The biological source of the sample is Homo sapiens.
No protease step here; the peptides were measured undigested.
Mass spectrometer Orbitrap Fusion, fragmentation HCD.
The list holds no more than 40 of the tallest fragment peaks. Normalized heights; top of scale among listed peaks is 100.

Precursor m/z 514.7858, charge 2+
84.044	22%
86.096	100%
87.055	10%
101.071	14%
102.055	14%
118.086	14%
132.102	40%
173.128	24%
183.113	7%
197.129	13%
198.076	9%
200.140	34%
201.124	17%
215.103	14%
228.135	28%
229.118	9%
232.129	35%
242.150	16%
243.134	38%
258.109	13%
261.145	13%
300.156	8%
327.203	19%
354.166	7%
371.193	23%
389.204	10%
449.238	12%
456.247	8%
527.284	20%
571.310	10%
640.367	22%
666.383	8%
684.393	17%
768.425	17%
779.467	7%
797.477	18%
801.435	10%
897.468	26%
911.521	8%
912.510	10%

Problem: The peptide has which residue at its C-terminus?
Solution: Leucine or isoleucine, i.e. L/I.

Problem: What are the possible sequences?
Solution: NLVEALQEL
Posterior probability: 98%

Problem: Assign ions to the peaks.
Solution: 84.044 is immonium E-18, 86.096 is immonium L/I, 87.055 is a1, 101.071 is immonium Q, 102.055 is immonium E, 132.102 is y1, 200.140 is a2, 201.124 is int(VE-28), 228.135 is b2, 229.118 is int(VE), 242.150 is int(LQ), 243.134 is y2-18, 258.109 is int(QE), 261.145 is y2, 300.156 is int(VEA), 327.203 is b3, 371.193 is y3-18, 389.204 is y3, 456.247 is b4, 527.284 is b5, 640.367 is b6, 768.425 is b7, 801.435 is y7, 897.468 is b8

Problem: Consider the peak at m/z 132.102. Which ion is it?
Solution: The annotation at m/z 132.102 is y1, which stands for the last residue (L), charge 1+.